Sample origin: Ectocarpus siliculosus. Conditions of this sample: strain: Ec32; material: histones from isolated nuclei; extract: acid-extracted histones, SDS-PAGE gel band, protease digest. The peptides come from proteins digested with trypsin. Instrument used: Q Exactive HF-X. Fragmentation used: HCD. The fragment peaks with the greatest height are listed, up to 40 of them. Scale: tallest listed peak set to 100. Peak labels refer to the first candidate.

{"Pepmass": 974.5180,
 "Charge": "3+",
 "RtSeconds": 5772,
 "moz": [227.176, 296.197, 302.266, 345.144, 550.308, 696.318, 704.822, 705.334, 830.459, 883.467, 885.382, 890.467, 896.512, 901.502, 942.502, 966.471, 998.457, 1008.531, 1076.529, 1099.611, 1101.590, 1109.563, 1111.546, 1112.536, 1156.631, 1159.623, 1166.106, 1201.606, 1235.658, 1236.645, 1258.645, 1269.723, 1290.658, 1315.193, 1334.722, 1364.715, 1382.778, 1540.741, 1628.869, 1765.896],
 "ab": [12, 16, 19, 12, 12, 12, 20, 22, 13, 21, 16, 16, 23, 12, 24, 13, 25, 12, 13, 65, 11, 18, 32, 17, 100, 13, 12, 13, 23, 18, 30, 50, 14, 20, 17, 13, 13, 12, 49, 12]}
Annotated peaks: LI internal = 227.176, y10^2 = 550.308, b14-18^2 = 704.822, b14-17^2 = 705.334, y7 = 830.459, b17^2 = 883.467, b8 = 885.382, y8 = 901.502, b9 = 998.457, y10 = 1099.611, b10 = 1111.546, y11 = 1156.631, y12 = 1269.723, y13 = 1382.778, b17 = 1765.896
Peptide matches:
1. IDGHFEGELIGNGSLIIGPTAEVISNLR: strong
Monoisotopic mass: 2920.5294 Da; Mass error: +0.9 ppm; Bond coverage: 9 of 27; Taxon: Ectocarpus siliculosus; Neutral mass: 2920.532 Da